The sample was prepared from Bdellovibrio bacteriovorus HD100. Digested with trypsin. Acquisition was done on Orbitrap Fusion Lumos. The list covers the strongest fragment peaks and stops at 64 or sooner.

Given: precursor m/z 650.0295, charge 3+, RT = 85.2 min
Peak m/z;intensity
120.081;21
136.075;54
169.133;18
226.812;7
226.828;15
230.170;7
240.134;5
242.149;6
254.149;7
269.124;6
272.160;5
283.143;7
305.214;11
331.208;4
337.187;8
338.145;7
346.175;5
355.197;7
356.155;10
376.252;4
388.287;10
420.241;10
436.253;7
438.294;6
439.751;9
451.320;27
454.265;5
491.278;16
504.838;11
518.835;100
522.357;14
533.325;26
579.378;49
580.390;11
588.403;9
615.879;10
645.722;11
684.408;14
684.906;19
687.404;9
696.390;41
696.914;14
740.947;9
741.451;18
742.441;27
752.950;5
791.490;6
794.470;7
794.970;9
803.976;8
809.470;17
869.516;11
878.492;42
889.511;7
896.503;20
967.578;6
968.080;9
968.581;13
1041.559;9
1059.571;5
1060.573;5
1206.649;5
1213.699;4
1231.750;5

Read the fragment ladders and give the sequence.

Precursor: m/z 650.0295; charge: 3+; neutral mass: 1947.067 Da.

Take water plus a proton (19.018) as the start and read the y series from the C-terminus:
y1 451.320: +432.302 = K(+304.21)
y2 522.357: +71.037 = A
y3 579.378: +57.021 = G
y4 742.441: +163.063 = Y
y5 889.511: +147.070 = F
Remaining mass between the last y ion and MH+: 1058.56 = a gap that this step does not resolve

Start at 1.007 (a proton) and follow the b series from the N-terminus:
b1 420.241: +419.234 = D with the terminal +304.21
b2 533.325: +113.084 = L/I
b3 696.390: +163.065 = Y
b4 809.470: +113.080 = L/I
b5 896.503: +87.033 = S
b6 1059.571: +163.068 = Y

(tmtpro)-DIYLSYFYGAK(tmtpro) is the matched peptide, and its calculated mass is 1947.064 Da. The steps do not tell L from I, so the letters chosen there are not shown by the ladders.

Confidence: firm
Matched peaks: y1 at 451.32, y2 at 522.36, y3 at 579.38, y4 at 742.44, y5 at 889.51, b1 at 420.24, b2 at 533.33, b3 at 696.39, b4 at 809.47, b5 at 896.50, b6 at 1059.57, b5-18 at 878.49, b6-18 at 1041.56, imm. F at 120.08, imm. Y at 136.08, whole tag at 305.21, b6 M+1 at 1060.57